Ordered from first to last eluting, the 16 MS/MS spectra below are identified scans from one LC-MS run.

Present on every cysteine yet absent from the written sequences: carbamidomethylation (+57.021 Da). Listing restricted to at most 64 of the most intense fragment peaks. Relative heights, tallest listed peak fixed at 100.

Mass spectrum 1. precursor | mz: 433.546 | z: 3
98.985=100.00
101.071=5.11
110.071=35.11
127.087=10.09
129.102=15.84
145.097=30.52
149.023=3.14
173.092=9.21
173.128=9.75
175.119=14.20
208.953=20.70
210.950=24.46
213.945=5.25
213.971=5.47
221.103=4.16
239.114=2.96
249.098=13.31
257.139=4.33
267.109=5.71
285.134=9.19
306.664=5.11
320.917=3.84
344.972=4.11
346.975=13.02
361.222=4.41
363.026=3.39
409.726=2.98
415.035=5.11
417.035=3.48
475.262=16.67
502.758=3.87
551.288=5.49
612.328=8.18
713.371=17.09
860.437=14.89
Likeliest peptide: TAEHFTHNSVR, 99%
Elemental formula: C55H83N19O18; Organism: Dreissena polymorpha
Marked peaks: 110.071 is immonium H; 145.097 is a2; 713.371 is y6; 475.262 is y4; 860.437 is y7; 175.119 is y1; 173.092 is b2; 612.328 is y5; 306.664 is y5++; 361.222 is y3

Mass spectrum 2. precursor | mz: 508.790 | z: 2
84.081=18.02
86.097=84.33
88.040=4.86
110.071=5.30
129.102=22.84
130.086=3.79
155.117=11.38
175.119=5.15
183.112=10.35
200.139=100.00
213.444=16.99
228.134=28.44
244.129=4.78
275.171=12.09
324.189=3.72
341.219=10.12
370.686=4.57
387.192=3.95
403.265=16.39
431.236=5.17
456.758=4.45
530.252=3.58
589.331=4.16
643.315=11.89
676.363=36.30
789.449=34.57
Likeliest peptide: NLLSADKGAK, 99%
Elemental formula: C43H77N13O15
Marked peaks: 200.139 is a2; 86.097 is immonium L/I; 676.363 is y7; 789.449 is y8; 228.134 is b2; 129.102 is y1-H2O; 84.081 is immonium K-NH3; 403.265 is y4; 275.171 is y3; 341.219 is b3; 88.040 is immonium D; 244.129 is int DK; 589.331 is y6; 130.086 is y1-NH3; 324.189 is b3-NH3

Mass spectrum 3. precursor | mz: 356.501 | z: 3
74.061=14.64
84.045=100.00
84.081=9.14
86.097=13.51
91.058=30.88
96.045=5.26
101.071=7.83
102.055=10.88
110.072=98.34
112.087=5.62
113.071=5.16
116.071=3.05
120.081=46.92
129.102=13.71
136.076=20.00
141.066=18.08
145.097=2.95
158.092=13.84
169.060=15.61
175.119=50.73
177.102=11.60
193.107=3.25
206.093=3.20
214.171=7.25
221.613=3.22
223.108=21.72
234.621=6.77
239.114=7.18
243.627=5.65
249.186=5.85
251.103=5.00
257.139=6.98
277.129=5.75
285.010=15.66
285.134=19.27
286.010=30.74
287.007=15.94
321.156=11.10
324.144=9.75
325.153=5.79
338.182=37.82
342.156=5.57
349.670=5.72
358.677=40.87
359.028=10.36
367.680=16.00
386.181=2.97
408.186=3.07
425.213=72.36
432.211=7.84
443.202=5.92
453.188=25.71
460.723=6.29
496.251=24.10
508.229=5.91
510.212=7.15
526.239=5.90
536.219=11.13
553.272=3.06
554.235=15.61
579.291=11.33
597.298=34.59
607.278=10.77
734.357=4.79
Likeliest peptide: EGFHTASYR, 99%
Elemental formula: C47H66N14O15
Marked peaks: 84.045 is immonium E-H2O; 110.072 is immonium H; 425.213 is y3; 175.119 is y1; 120.081 is immonium F; 358.677 is y6-H2O++; 338.182 is y2; 597.298 is y5; 453.188 is b4-H2O; 496.251 is y4; 223.108 is int SY-CO; 136.076 is immonium Y; 285.134 is int FH; 367.680 is y6++; 169.060 is b2-H2O; 554.235 is b5-H2O; 74.061 is immonium T; 158.092 is y1-NH3; 579.291 is y5-H2O; 321.156 is y2-NH3; 102.055 is a1; 432.211 is y7-H2O++; 239.114 is int HT; 257.139 is int FH-CO; 460.723 is y8-H2O++; 443.202 is int GFHT; 112.087 is immonium R-NH3; 342.156 is int GFH; 251.103 is int SY; 734.357 is y6; 408.186 is y3-NH3; 386.181 is int FHT

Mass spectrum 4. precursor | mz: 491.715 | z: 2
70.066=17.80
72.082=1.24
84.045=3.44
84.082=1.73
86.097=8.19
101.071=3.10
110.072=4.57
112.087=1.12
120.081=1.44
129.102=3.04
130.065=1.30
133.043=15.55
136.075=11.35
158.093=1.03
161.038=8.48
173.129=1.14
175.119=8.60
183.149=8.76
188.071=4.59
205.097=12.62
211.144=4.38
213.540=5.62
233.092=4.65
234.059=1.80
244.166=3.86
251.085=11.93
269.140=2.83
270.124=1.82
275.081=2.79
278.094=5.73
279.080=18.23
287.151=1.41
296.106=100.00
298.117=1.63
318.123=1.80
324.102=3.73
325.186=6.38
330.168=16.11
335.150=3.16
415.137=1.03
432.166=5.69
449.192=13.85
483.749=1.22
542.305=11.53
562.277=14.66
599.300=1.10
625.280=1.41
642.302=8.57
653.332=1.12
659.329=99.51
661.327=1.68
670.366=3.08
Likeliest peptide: CYPLNCR, 99%
Elemental formula: C40H63N13O12S2; Organism: Dreissena polymorpha
Marked peaks: 296.106 is a2; 659.329 is y5; 70.066 is immonium P; 330.168 is y5++; 133.043 is a1; 562.277 is y4; 449.192 is y3; 136.075 is immonium Y; 183.149 is int PL-CO; 175.119 is y1; 642.302 is y5-NH3; 86.097 is immonium L/I; 325.186 is int PLN; 432.166 is y3-NH3; 211.144 is int PL; 324.102 is b2; 335.150 is y2; 275.081 is int NC; 318.123 is y2-NH3; 112.087 is immonium R-NH3; 158.093 is y1-NH3

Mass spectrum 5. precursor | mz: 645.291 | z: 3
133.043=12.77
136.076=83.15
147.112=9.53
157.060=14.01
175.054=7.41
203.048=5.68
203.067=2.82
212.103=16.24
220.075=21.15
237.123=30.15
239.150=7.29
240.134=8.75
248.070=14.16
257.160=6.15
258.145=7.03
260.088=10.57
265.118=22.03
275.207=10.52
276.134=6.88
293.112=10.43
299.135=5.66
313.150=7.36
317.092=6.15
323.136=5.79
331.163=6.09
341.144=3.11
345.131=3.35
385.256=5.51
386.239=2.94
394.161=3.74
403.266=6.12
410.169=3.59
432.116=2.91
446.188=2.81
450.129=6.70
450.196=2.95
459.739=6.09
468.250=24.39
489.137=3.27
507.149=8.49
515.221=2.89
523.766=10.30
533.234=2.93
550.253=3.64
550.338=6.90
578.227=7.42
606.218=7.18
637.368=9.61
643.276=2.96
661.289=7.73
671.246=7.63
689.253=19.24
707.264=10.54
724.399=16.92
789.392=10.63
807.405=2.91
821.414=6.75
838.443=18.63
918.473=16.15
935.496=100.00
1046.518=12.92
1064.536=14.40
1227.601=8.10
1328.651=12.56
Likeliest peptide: CSSDGVTYEPNSSFQKK, 99%
Elemental formula: C81H124N22O31S; Organism: Dreissena polymorpha
Marked peaks: 935.496 is y8; 136.076 is immonium Y; 237.123 is int TY-CO; 468.250 is y8++; 265.118 is int TY; 220.075 is a2; 689.253 is b7-H2O; 838.443 is y7; 724.399 is y6; 212.103 is int PN; 918.473 is y8-NH3; 1064.536 is y9; 248.070 is b2; 1046.518 is y9-H2O; 133.043 is a1; 1328.651 is y11; 260.088 is int SDG; 707.264 is b7; 275.207 is y2; 293.112 is int YE; 523.766 is y9-H2O++; 637.368 is y5; 147.112 is y1; 240.134 is int GVT-H2O; 507.149 is b5; 1227.601 is y10; 578.227 is a6; 606.218 is b6; 258.145 is int GVT; 550.338 is y4; 276.134 is int FQ; 821.414 is y7-NH3; 450.129 is b4; 257.160 is int QK; 317.092 is b3-H2O; 403.266 is y3; 459.739 is y8-NH3++; 323.136 is int EPN-H2O; 299.135 is int PNS; 385.256 is y3-H2O; 394.161 is int TYE; 489.137 is b5-H2O; 341.144 is int EPN; 450.196 is int SSFQ; 386.239 is y3-NH3; 533.234 is int PNSSF; 432.116 is b4-H2O; 203.067 is int SD

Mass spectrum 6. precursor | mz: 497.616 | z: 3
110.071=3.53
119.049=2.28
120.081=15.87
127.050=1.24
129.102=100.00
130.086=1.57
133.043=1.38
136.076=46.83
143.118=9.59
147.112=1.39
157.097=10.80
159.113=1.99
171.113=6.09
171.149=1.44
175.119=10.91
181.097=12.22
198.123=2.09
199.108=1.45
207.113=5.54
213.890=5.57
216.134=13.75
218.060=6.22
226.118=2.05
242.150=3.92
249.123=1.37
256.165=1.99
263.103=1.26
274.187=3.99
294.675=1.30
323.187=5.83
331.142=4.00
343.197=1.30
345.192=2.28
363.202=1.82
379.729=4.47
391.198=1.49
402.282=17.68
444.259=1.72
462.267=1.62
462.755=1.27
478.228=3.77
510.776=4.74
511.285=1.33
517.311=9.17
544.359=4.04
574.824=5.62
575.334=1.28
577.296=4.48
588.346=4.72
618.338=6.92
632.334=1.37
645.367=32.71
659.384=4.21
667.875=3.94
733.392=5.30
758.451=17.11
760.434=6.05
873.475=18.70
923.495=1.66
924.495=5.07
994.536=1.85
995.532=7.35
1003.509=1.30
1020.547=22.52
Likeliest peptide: GVVSKFDIGADKVR, 99%
Elemental formula: C66H111N19O20; Organism: Dreissena polymorpha
Marked peaks: 129.102 is a2; 645.367 is y6; 1020.547 is y9; 873.475 is y8; 402.282 is y3; 758.451 is y7; 120.081 is immonium F; 216.134 is int SK; 175.119 is y1; 157.097 is b2; 143.118 is int IG-CO; 517.311 is y4; 618.338 is y11++; 171.113 is int IG; 323.187 is y6++; 574.824 is y10++; 733.392 is b7; 510.776 is y9++; 588.346 is y5; 379.729 is y7++; 274.187 is y2; 667.875 is y12++; 242.150 is int IGA; 478.228 is int SKFD; 345.192 is int SKF-H2O; 198.123 is int SK-H2O; 256.165 is b3; 363.202 is int SKF; 391.198 is int KFD; 343.197 is b4; 294.675 is y5++; 263.103 is int FD

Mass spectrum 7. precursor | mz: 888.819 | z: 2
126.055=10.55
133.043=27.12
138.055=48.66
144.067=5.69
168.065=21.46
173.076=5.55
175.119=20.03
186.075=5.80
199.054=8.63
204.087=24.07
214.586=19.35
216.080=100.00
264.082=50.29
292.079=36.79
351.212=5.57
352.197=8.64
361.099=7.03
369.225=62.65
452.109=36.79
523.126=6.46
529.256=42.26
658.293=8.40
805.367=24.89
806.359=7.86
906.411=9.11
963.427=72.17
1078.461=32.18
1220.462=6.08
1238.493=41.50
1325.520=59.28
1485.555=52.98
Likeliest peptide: CMCSCDGTFECPPR, 99%
Elemental formula: C68H105N21O25S5; Organism: Dreissena polymorpha
Marked peaks: 963.427 is y8; 369.225 is y3; 1325.520 is y11; 1485.555 is y12; 264.082 is a2; 529.256 is y4; 1238.493 is y10; 292.079 is b2; 452.109 is b3; 1078.461 is y9; 133.043 is a1; 805.367 is y6; 175.119 is y1; 906.411 is y7; 352.197 is y3-NH3; 658.293 is y5; 523.126 is int CSCD; 351.212 is y3-H2O

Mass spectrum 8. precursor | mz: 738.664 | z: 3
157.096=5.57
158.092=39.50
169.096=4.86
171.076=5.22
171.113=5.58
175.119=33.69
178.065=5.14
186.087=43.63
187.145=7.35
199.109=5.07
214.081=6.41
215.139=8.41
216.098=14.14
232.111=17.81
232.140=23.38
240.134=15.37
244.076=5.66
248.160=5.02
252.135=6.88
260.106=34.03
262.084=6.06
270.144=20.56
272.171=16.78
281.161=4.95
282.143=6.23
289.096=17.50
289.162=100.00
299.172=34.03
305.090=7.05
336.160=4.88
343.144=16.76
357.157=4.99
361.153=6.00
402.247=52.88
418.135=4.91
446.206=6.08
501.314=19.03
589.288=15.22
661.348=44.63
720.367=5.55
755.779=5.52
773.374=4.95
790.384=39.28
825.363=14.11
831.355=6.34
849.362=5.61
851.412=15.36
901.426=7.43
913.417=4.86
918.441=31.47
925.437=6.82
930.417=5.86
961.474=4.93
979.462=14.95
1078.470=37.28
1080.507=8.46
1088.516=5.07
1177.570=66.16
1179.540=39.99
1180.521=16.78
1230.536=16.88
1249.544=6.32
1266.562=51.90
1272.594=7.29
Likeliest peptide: VCTLASGCVSTCQECVIGGR, 99%
Elemental formula: C86H148N28O32S4; Organism: Dreissena polymorpha
Marked peaks: 289.162 is y3; 402.247 is y4; 1266.562 is y11; 661.348 is y6; 1179.540 is y10; 158.092 is y1-NH3; 790.384 is y7; 1078.470 is y9; 260.106 is b2; 175.119 is y1; 918.441 is y8; 232.140 is y2; 501.314 is y5; 232.111 is a2; 289.096 is int CQ; 343.144 is b3-H2O; 216.098 is int ASG; 215.139 is int TL; 901.426 is y8-NH3; 187.145 is int TL-CO; 305.090 is int SGC; 831.355 is b8-H2O; 1249.544 is y11-NH3; 446.206 is int CTLA; 262.084 is int CT; 361.153 is b3; 930.417 is b9-H2O; 244.076 is int CT-H2O; 849.362 is b8; 171.113 is int IG; 773.374 is y7-NH3

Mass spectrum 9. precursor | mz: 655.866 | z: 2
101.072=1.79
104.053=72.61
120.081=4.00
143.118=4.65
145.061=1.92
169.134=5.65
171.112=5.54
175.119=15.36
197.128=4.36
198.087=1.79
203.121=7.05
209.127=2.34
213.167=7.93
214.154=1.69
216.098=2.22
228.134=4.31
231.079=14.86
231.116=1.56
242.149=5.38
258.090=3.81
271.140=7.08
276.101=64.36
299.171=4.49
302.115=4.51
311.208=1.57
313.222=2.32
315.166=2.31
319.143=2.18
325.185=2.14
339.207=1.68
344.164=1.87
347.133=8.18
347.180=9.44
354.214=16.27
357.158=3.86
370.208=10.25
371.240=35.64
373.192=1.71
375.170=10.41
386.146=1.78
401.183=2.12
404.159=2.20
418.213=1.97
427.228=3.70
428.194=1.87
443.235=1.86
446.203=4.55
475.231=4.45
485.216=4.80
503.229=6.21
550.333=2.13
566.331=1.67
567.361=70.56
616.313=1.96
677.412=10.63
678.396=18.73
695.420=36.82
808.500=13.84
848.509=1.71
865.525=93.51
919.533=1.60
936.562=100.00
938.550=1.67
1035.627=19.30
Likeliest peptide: SGMVAGIQPVPVR, 99%
Elemental formula: C57H99N17O16S; Organism: Dreissena polymorpha
Marked peaks: 936.562 is y9; 865.525 is y8; 104.053 is immonium M; 567.361 is y5; 276.101 is b3; 695.420 is y6; 371.240 is y3; 1035.627 is y10; 678.396 is y6-NH3; 354.214 is y3-NH3; 175.119 is y1; 808.500 is y7; 375.170 is b4; 370.208 is int AGIQ; 203.121 is int MV-CO; 503.229 is b6; 169.134 is int PV-CO; 171.112 is int VA; 242.149 is int IQ; 485.216 is b6-H2O; 143.118 is int VA-CO; 446.203 is b5; 299.171 is int GIQ; 475.231 is a6; 197.128 is int PV; 228.134 is int VAG; 357.158 is b4-H2O; 258.090 is b3-H2O; 325.185 is int QPV; 550.333 is y5-NH3; 418.213 is a5; 616.313 is b7; 145.061 is b2; 428.194 is b5-H2O; 101.072 is immonium Q; 214.154 is int IQ-CO; 919.533 is y9-NH3; 231.116 is int MV

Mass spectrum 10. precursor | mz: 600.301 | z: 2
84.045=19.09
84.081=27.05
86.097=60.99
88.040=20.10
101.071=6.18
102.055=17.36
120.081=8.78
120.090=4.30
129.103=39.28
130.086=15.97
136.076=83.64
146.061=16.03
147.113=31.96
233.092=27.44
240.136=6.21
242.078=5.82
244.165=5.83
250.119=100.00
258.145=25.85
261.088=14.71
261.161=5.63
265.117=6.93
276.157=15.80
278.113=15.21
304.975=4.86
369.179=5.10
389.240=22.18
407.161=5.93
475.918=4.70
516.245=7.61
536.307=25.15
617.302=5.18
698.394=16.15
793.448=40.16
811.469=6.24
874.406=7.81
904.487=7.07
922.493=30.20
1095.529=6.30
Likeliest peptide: NYEGSIFLEK, 99%
Elemental formula: C55H82N12O18
Marked peaks: 250.119 is a2; 136.076 is immonium Y; 86.097 is immonium L/I; 793.448 is y7; 129.103 is y1-H2O; 147.113 is y1; 922.493 is y8; 84.081 is immonium K-NH3; 258.145 is y2-H2O; 536.307 is y4; 389.240 is y3; 84.045 is immonium E-H2O; 102.055 is immonium E; 130.086 is y1-NH3; 276.157 is y2; 278.113 is b2; 261.088 is b2-NH3; 120.081 is immonium F; 904.487 is y8-H2O; 407.161 is b3; 261.161 is int IF

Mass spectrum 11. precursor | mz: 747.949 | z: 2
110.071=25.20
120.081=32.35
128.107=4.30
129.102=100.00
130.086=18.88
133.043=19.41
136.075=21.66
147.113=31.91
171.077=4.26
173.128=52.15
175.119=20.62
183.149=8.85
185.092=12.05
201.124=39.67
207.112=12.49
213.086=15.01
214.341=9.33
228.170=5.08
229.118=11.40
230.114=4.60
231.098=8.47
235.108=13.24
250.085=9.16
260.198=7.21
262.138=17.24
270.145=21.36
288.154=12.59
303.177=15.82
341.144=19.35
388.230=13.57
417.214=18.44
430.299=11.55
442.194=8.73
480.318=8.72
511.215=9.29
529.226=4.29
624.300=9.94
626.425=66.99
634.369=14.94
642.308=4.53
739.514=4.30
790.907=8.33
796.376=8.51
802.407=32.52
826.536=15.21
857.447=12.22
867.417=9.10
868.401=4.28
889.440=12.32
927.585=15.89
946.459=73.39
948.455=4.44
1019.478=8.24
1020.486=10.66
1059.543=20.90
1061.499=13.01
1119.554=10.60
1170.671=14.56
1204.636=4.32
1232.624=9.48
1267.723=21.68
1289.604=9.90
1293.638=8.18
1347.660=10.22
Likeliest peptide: KVPDQTSIPVGLLK, 99%
Elemental formula: C68H119N17O20
Marked peaks: 129.102 is y1-H2O; 626.425 is y6; 147.113 is y1; 1267.723 is y12; 341.144 is int PDQ; 130.086 is y1-NH3; 927.585 is y9; 826.536 is y8; 634.369 is y12++; 1170.671 is y11; 430.299 is y4; 442.194 is int PDQT; 480.318 is int PVGLL; 260.198 is y2; 228.170 is b2; 642.308 is int PDQTSI; 739.514 is y7; 529.226 is int PDQTS
Likely co-fragmented peptide: SISFIGSPTTDNVR, charge 2, m/z 747.38; its peaks: 175.119 is y1; 201.124 is b2; 288.154 is b3; 388.230 is y3; 802.407 is y7; 889.440 is y8; 946.459 is y9; 1059.543 is y10; 1293.638 is y12

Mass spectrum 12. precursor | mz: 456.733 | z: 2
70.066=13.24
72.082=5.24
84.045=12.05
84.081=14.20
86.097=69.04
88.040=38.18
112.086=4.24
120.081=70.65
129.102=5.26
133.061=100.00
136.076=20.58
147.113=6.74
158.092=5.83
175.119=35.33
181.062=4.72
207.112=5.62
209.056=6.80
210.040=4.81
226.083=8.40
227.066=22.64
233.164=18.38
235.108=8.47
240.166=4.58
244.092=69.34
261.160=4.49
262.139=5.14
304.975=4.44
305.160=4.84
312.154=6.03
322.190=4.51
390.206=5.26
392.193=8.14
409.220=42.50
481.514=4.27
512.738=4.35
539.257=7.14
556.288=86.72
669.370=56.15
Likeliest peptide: DQLFSFR, 99%
Elemental formula: C42H61N11O12
Marked peaks: 556.288 is y4; 120.081 is immonium F; 244.092 is b2; 86.097 is immonium L/I; 669.370 is y5; 409.220 is y3; 88.040 is a1; 175.119 is y1; 227.066 is b2-NH3; 233.164 is int LF-CO; 84.045 is immonium Q-NH3; 235.108 is int FS; 226.083 is b2-H2O; 392.193 is y3-NH3; 539.257 is y4-NH3; 158.092 is y1-NH3; 207.112 is int FS-CO; 305.160 is y2-NH3; 322.190 is y2; 261.160 is int LF; 112.086 is immonium R-NH3

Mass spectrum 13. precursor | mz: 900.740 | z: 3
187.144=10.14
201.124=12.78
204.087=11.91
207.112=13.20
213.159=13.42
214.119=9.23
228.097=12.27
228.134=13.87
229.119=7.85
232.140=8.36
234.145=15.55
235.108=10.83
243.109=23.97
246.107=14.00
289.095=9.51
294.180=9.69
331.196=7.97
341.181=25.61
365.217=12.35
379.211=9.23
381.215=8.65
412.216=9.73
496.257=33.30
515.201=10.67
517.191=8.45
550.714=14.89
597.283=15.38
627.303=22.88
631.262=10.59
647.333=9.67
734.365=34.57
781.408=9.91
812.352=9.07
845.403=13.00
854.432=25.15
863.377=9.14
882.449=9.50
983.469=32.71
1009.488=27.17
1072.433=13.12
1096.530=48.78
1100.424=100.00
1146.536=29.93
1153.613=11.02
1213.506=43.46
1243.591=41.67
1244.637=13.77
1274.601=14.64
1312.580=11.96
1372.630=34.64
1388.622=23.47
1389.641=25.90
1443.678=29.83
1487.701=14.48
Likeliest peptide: IQHGSCECGAIVNQYENLMMAFK, 99%
Elemental formula: C114H178N32O36S4; Organism: Dreissena polymorpha
Marked peaks: 1100.424 is b10; 1213.506 is b11; 496.257 is y4; 983.469 is y8; 1146.536 is y9; 854.432 is y7; 1388.622 is y11; 627.303 is y5; 550.714 is b10++; 1274.601 is y10; 1487.701 is y12; 1072.433 is a10; 365.217 is y3; 1312.580 is b12; 515.201 is b9++; 294.180 is y2; 289.095 is int CGA; 379.211 is b3

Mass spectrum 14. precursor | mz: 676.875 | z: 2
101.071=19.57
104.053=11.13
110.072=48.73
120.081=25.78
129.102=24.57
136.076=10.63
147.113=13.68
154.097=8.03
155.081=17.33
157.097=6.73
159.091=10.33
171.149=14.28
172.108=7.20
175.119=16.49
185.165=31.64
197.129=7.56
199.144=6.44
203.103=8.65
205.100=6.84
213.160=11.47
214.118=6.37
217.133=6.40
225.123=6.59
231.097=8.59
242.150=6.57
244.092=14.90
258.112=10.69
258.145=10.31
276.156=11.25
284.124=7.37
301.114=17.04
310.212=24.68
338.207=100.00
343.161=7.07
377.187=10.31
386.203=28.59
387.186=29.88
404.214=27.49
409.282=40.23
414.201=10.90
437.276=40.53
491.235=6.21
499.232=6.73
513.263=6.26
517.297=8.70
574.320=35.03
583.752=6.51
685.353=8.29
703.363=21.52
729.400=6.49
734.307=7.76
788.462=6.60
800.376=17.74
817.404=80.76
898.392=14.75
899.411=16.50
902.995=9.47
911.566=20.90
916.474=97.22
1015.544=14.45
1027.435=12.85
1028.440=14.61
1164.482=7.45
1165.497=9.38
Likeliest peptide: (pyro)-QLLVVNEGIQEK, 99%
Elemental formula: C60H101N15O20; Organism: Dreissena polymorpha
Marked peaks: 338.207 is b3; 916.474 is y8; 817.404 is y7; 437.276 is b4; 409.282 is a4; 574.320 is y5; 185.165 is int LV-CO; 387.186 is y3-NH3; 386.203 is y3-H2O; 404.214 is y3; 310.212 is a3; 129.102 is y1-H2O; 703.363 is y6; 101.071 is immonium Q; 800.376 is y7-NH3; 301.114 is int NEG; 244.092 is int NE; 1015.544 is y9; 171.149 is int VV-CO; 147.113 is y1; 213.160 is int LV; 276.156 is y2; 414.201 is int NEGI; 258.145 is y2-H2O; 517.297 is y4; 685.353 is y6-H2O; 197.129 is a2; 343.161 is int VNE; 225.123 is b2; 242.150 is int IQ; 199.144 is int VV; 214.118 is int VN

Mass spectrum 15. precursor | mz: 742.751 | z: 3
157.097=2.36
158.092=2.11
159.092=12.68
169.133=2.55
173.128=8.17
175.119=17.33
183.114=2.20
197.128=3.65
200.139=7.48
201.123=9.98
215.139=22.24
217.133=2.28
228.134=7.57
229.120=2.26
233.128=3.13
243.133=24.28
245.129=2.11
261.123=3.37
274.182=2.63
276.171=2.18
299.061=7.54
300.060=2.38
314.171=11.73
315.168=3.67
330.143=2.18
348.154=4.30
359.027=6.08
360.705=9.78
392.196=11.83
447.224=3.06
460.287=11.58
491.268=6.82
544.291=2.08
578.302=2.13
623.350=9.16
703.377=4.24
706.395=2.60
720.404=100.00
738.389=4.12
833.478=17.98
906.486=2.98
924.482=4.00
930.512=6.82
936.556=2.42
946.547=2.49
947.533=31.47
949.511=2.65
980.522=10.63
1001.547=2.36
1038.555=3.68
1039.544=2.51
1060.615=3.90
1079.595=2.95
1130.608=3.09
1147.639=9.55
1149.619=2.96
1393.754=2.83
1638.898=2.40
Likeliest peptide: IEAFKPFFVSLNLPYSVVR, 99%
Elemental formula: C109H164N24O26
Marked peaks: 720.404 is y6; 947.533 is y8; 243.133 is b2; 215.139 is a2; 833.478 is y7; 175.119 is y1; 392.196 is int PFF; 314.171 is b3; 460.287 is y4; 980.522 is b8; 201.123 is int SL; 360.705 is y6++; 1147.639 is y10; 623.350 is y5; 173.128 is int SL-CO; 228.134 is int LN; 200.139 is int LN-CO; 491.268 is int PFFV; 930.512 is y8-NH3; 348.154 is int EAF; 703.377 is y6-NH3; 1060.615 is y9; 315.168 is int SLN; 261.123 is int PY; 233.128 is int PY-CO; 1130.608 is y10-NH3; 447.224 is int PYSV; 1079.595 is b9; 1393.754 is b12; 274.182 is y2; 217.133 is int PF-CO; 183.114 is int SL-H2O; 276.171 is int FK; 330.143 is int EAF-H2O; 245.129 is int PF; 158.092 is y1-NH3

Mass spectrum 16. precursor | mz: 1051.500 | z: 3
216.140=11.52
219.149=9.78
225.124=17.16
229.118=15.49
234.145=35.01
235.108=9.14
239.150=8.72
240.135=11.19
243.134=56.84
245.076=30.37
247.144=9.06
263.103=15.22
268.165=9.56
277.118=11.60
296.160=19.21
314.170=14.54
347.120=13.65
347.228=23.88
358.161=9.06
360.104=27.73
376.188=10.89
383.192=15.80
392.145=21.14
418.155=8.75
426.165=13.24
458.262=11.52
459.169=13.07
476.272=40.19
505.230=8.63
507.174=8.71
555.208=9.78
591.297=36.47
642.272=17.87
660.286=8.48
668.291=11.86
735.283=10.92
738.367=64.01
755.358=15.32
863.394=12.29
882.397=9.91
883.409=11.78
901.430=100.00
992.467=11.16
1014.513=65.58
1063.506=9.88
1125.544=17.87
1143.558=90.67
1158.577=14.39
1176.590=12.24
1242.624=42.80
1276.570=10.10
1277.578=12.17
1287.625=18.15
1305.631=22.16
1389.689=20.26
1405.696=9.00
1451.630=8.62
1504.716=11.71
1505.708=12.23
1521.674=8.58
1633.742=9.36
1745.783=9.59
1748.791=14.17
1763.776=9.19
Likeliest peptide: ELASSGDIQKFEVDEDFVELYFDELSK, 99%
Elemental formula: C142H210N30O51; Organism: Dreissena polymorpha
Marked peaks: 901.430 is b9; 1143.558 is y9; 1014.513 is y8; 738.367 is y6; 243.134 is b2; 1242.624 is y10; 476.272 is y4; 591.297 is y5; 234.145 is y2; 245.076 is int DE; 360.104 is int DED; 347.228 is y3; 1305.631 is b12; 392.145 is int EDF; 1389.689 is y11; 296.160 is b3-H2O; 1287.625 is b12-H2O; 642.272 is b7-H2O; 1125.544 is y9-H2O; 225.124 is b2-H2O; 383.192 is b4-H2O; 229.118 is int DI; 755.358 is b8-H2O; 263.103 is int DF; 314.170 is b3; 1158.577 is b11-H2O; 1748.791 is y14; 347.120 is int SSGD; 426.165 is int YFD; 459.169 is int VDED; 1176.590 is b11; 1505.708 is y12 isotope; 883.409 is b9-H2O; 1504.716 is y12; 277.118 is int FE; 458.262 is y4-H2O; 376.188 is int FEV; 882.397 is b16++; 219.149 is int FV-CO; 555.208 is int YFDE; 1745.783 is b16-H2O; 1763.776 is b16; 235.108 is int DF-CO; 247.144 is int FV; 358.161 is int DEL; 507.174 is int DEDF; 505.230 is int FDEL; 660.286 is b7

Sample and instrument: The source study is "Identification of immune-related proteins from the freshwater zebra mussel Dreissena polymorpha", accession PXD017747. Biological source: Dreissena polymorpha. The study looks for immune proteins of the zebra mussel Dreissena polymorpha by exposing pooled hemolymph ex vivo for 4 h to the protozoan Cryptosporidium parvum or to RNA poly I:C (a virus mimic), against unexposed controls. Hemocytes and plasma were analysed separately by label-free shotgun proteomics, with five replicates per condition and compartment. The proteins had been digested by trypsin. Recorded on Q Exactive HF.